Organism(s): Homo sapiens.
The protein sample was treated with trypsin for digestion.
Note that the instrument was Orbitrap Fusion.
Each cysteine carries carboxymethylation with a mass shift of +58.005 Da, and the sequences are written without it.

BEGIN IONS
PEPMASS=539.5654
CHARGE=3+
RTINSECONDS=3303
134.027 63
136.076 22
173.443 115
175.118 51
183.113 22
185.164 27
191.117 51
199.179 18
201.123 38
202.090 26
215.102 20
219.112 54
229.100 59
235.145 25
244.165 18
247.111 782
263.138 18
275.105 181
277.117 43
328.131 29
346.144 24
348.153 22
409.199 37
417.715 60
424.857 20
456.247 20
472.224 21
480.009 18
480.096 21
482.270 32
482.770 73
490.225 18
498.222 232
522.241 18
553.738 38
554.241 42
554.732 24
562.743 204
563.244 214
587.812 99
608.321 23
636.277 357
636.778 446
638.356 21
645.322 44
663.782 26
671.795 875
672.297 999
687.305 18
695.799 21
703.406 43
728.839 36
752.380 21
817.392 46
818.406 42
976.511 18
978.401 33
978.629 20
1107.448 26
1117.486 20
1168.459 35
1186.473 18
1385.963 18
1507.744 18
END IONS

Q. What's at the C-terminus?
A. Arginine, R.

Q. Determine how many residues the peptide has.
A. The peptide is 12 residues long.

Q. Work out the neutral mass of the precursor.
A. The neutral mass is 1615.674 Da, from (m/z − 1.00728) × 3.

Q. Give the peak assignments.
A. 134.027 a1; 136.076 Y immonium; 175.118 y1; 191.117 int(AF-CO); 219.112 int(AF); 247.111 a2; 275.105 b2; 277.117 int(FE); 328.131 b3-H2O; 346.144 b3; 348.153 int(AFE); 409.199 y6-NH3²⁺; 417.715 y6²⁺; 498.222 y7²⁺; 553.738 y8-H2O²⁺; 554.241 y8-H2O²⁺ 13C; 562.743 y8²⁺; 563.244 y8²⁺ 13C; 608.321 y4; 636.277 y9²⁺; 636.778 y9²⁺ 13C; 671.795 y10²⁺; 672.297 y10²⁺ 13C; 817.392 y6-NH3; 978.401 y7-NH3; 1107.448 y8-NH3

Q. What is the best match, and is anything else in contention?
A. {"CLAFECPENYRR": 0.99}

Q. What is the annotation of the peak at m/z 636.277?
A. The annotation at m/z 636.277 is y9²⁺, which stands for the last 9 residues (FECPENYRR), charge 2+.

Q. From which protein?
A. Fibulin-1 (FBLN1, P23142), residues 551 to 562.

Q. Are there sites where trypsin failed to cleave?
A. Missed cleavages: 1; C-terminal to R11.

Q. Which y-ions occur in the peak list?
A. y1, y4, y6, y7, y8, y9 and y10.